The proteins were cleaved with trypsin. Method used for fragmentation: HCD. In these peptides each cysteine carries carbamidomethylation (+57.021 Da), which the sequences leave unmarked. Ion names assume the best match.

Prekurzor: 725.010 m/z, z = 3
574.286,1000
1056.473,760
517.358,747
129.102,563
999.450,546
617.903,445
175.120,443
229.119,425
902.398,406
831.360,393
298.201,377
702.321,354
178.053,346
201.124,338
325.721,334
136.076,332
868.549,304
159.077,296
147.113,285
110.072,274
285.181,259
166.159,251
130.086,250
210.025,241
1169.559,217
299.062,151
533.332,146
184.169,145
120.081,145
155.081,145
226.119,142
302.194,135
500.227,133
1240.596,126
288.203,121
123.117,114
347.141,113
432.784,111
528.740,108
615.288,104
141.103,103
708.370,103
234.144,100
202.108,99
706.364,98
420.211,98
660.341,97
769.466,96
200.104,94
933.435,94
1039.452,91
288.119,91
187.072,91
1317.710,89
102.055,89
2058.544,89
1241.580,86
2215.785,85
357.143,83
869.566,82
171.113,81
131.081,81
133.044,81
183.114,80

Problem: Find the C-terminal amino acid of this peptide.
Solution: R, arginine.

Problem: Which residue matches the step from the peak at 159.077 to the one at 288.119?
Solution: Difference 129.042, in line with glutamate (E) (residue mass 129.043).

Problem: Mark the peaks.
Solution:
E immonium	102.06
H immonium	110.07
a2	131.08
b2	159.08
y1	175.12
internal GPA	226.12
b3	288.12
internal M[Oxidation]AQ	347.14
b4-H2O	357.14
y9++	500.23
y10++	528.74
y5	615.29
y6	702.32
y7	831.36
y8	902.40
b9	933.44
y9	999.45
y10-NH3	1039.45
y10	1056.47
y11	1169.56
y12	1240.60

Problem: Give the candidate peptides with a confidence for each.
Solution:
  TGESIM[Oxidation]AQVALGPAESSSHER, 0.99

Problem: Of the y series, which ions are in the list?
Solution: y1, y5, y6, y7, y8, y9, y10, y11 and y12.

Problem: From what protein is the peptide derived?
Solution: Signal peptide peptidase-like 2C (SPPL2C, Q8IUH8), residues 399 to 419.

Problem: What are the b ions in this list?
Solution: b2, b3 and b9.

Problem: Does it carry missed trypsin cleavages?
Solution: There are none.